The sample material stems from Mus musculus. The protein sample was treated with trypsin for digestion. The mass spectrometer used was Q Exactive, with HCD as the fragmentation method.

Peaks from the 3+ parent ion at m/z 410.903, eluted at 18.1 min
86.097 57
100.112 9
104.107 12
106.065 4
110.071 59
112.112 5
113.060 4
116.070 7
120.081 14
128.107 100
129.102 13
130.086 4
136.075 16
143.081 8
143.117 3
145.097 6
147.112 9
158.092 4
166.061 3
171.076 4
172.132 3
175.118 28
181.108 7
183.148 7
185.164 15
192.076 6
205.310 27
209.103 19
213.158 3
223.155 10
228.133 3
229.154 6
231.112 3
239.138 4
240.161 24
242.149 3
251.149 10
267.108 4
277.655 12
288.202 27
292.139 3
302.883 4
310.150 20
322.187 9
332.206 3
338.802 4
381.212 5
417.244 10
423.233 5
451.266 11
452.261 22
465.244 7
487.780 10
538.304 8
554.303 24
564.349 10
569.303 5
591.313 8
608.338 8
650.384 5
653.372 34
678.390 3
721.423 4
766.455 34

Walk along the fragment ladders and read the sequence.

Converting the precursor at m/z 410.903 (3+) to neutral mass gives 1229.687 Da.

y ladder, starting at 19.018 for water plus a proton, read from the C-terminus:
y1 175.118: +156.100 = R
y2 288.202: +113.084 = L/I
y3 417.244: +129.042 = E
y4 554.303: +137.059 = H
y5 653.372: +99.069 = V
y6 766.455: +113.083 = L/I
The whole peptide (MH+) lies 464.24 above the last y ion, matching a gap, left open

Together the steps give [gap 464.24]LVHELR, with each open stretch written as its mass. Leu and Ile weigh the same, so both are written L.

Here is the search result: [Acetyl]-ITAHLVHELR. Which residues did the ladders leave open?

464.24: [Acetyl]-ITAH, 464.238 by calculation
Total: 1229.688 Da calculated, 1229.687 Da from the precursor.

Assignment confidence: highly likely
Peak labels:
ion	m/z
imm. L/I	86.097
imm. H	110.071
a1	128.107
y1-NH3	158.092
y1	175.118
int AH-CO	181.108
int LV-CO	185.164
int AH	209.103
int LV	213.158
int HL-CO	223.155
a2	229.154
b2-H2O	239.138
int HL	251.149
int HE	267.108
y4^2+	277.655
y2	288.202
int TAH-H2O	292.139
int TAH	310.150
int AHL	322.187
y3	417.244
int TAHL	423.233
y7^2+	452.261
b4	465.244
y8^2+	487.780
y9^2+	538.304
y4	554.303
y5	653.372
y6	766.455